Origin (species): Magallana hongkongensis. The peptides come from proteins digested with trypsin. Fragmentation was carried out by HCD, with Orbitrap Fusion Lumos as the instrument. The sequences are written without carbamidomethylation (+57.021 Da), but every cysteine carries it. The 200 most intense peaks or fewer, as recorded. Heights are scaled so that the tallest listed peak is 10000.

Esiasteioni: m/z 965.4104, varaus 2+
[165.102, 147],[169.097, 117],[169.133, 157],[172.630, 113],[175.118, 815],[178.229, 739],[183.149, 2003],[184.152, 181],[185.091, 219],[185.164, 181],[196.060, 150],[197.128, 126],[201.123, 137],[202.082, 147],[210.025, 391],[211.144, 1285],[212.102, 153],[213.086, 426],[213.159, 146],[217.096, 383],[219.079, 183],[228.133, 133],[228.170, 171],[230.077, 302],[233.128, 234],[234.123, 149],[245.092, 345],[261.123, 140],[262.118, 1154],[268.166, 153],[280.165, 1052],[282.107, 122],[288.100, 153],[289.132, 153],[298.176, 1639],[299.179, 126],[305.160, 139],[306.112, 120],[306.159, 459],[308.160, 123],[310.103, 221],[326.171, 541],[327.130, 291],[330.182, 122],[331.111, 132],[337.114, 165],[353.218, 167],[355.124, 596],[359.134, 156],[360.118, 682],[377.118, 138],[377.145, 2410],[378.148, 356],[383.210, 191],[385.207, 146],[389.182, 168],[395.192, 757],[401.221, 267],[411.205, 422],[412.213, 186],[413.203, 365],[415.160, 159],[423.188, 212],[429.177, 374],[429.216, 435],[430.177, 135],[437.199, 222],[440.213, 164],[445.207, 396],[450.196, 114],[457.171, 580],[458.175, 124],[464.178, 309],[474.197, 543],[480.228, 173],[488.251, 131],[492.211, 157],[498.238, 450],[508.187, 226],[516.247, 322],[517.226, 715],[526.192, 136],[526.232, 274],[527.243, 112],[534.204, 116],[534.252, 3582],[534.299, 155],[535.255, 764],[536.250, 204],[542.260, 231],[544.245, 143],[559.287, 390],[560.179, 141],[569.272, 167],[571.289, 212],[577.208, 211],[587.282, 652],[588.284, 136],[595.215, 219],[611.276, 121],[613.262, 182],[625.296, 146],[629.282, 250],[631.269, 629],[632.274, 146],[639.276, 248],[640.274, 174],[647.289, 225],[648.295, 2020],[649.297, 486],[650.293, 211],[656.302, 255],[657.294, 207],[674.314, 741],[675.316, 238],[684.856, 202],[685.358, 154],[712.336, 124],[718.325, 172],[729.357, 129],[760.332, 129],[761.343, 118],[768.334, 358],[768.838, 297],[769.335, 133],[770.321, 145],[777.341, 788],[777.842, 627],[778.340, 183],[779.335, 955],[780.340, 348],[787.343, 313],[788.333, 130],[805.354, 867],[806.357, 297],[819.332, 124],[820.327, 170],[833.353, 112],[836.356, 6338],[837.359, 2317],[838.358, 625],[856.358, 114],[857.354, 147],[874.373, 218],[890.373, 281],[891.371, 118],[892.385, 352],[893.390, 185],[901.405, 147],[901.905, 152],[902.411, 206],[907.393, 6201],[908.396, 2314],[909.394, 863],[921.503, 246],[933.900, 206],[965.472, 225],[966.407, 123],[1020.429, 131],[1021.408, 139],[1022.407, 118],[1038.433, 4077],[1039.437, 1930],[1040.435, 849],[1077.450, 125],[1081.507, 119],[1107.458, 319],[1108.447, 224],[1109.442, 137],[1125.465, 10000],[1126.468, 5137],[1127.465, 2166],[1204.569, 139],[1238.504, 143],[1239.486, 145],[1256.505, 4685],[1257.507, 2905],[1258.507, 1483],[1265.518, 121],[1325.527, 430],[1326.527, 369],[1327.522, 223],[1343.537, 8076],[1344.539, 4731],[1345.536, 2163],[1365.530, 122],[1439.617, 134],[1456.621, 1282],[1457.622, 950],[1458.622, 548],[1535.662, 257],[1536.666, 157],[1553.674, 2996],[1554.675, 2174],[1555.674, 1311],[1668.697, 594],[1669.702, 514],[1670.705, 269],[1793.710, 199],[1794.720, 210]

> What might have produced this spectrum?
1. FNDPLSMSMAGMNPMMR - near certain

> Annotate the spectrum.
175.118	y1
183.149	int(PL-CO)
184.152	int(PL-CO) 13C
185.091	int(DP-CO)
201.123	int(LS)
202.082	int(ND-CO)
211.144	int(PL)
212.102	int(NP)
213.086	int(DP)
219.079	int(SM)
230.077	int(ND)
234.123	a2
245.092	b2-NH3
262.118	b2
280.165	int(PLS-H2O)
288.100	int(SMS-H2O)
289.132	y2-NH3
298.176	int(PLS)
299.179	int(PLS) 13C
306.112	int(SMS)
306.159	y2
326.171	int(DPL)
327.130	int(NDP)
359.134	b3-H2O
360.118	b3-NH3
377.145	b3
378.148	b3 13C
413.203	int(DPLS)
429.216	int(PLSM)
437.199	y3
440.213	int(NDPL)
457.171	b4-NH3
458.175	b4-NH3 13C
474.197	b4
516.247	int(PLSMS)
517.226	y4-NH3
534.252	y4
535.255	y4 13C
559.287	a5
569.272	b5-H2O
587.282	b5
588.284	b5 13C
631.269	y5-NH3
632.274	y5-NH3 13C
647.289	int(PLSMSM)
648.295	y5
649.297	y5 13C
656.302	b6-H2O
674.314	b6
675.316	b6 13C
768.334	y14-H2O++
768.838	y14-H2O++ 13C
769.335	y14-H2O++ 13C2
777.341	y14++
777.842	y14++ 13C
778.340	y14++ 13C2
779.335	y6
780.340	y6 13C
787.343	b7-H2O
788.333	b7-NH3
805.354	b7
806.357	b7 13C
819.332	y7-NH3
836.356	y7
837.359	y7 13C
838.358	y7 13C2
874.373	b8-H2O
890.373	y8-NH3
891.371	y8-NH3 13C
892.385	b8
893.390	b8 13C
907.393	y8
908.396	y8 13C
909.394	y8 13C2
1021.408	y9-NH3
1022.407	y9-NH3 13C
1038.433	y9
1039.437	y9 13C
1040.435	y9 13C2
1107.458	y10-H2O
1108.447	y10-NH3
1109.442	y10-NH3 13C
1125.465	y10
1126.468	y10 13C
1127.465	y10 13C2
1238.504	y11-H2O
1239.486	y11-NH3
1256.505	y11
1257.507	y11 13C
1258.507	y11 13C2
1325.527	y12-H2O
1326.527	y12-H2O 13C
1327.522	y12-H2O 13C2
1343.537	y12
1344.539	y12 13C
1345.536	y12 13C2
1456.621	y13
1457.622	y13 13C
1458.622	y13 13C2
1535.662	y14-H2O
1536.666	y14-H2O 13C
1553.674	y14
1554.675	y14 13C
1555.674	y14 13C2
1668.697	y15
1669.702	y15 13C
1670.705	y15 13C2

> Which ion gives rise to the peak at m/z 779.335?
mz=779.335; ion=y6; description=the last 6 residues (MNPMMR), charge 1+

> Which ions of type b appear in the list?
b2, b3, b4, b5, b6, b7 and b8.